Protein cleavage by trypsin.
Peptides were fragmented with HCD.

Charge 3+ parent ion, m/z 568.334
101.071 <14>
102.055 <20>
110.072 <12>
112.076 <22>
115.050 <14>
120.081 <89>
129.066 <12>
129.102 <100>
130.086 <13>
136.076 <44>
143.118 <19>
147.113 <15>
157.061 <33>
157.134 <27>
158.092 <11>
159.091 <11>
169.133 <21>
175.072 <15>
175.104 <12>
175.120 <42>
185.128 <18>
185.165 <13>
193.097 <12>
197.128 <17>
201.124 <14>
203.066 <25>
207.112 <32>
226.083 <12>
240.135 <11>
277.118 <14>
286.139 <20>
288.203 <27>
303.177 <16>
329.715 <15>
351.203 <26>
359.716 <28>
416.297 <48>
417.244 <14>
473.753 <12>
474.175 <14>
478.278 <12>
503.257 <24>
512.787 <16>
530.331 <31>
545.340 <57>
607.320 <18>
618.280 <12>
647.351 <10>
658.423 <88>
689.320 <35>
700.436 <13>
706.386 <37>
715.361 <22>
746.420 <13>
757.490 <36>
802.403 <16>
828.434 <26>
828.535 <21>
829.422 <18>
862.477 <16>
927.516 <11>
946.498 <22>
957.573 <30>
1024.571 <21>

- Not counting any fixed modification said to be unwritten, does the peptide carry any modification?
  No modifications to list.

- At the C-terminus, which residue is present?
  Lysine, written K.

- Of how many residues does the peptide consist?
  15 residues long.

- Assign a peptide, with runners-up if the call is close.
  KGGKEFVEAVLELRK
Confidence: confident

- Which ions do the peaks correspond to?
  imm(E) = 102.055; imm(F) = 120.081; y1-H2O = 129.102; y1-NH3 = 130.086; y1 = 147.113; y5 2+ = 329.715; y3 = 416.297; b9 2+ = 473.753; y4 = 545.340; b6 = 647.351; y5 = 658.423; b7 = 746.420; y6 = 757.490; y7 = 828.535; b9 = 946.498; y8 = 957.573

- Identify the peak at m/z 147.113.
  m/z 147.113 is assigned as y1, that is, the last residue (K), charge 1+.

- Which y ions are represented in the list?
  y1, y3, y4, y5, y6, y7 and y8.